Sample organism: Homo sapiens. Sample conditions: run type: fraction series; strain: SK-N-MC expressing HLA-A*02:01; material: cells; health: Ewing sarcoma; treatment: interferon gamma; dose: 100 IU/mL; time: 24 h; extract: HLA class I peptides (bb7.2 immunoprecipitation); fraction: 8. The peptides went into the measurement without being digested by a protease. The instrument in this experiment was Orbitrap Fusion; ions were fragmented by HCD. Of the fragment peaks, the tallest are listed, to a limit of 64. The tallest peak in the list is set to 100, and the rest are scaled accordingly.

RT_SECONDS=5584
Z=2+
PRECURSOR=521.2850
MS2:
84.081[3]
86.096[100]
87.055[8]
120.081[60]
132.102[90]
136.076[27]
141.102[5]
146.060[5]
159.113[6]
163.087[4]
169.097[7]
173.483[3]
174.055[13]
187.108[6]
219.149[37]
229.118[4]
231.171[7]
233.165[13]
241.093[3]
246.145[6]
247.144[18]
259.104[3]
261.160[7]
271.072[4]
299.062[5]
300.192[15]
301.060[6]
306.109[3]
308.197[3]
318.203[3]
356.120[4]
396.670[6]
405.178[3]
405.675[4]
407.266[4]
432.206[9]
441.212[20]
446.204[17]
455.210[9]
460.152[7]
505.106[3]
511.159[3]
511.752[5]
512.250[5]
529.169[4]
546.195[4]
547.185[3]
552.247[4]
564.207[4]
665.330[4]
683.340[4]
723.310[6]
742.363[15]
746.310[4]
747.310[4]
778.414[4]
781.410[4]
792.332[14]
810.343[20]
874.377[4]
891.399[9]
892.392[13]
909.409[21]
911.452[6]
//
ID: FIYTGTLNL, probability 0.60 or LFSSFTLNL, probability 0.35
The evidence is split between these peptides.
Assigned peaks (best match):
m/z 132.10: y1
m/z 246.15: y2
m/z 781.41: y7
m/z 261.16: b2
m/z 683.34: b6
m/z 229.12: y2-NH3
m/z 665.33: b6-H2O
m/z 778.41: b7-H2O
m/z 233.17: a2
m/z 86.10: imm(L/I)
m/z 87.06: imm(N)
m/z 120.08: imm(F)
m/z 136.08: imm(Y)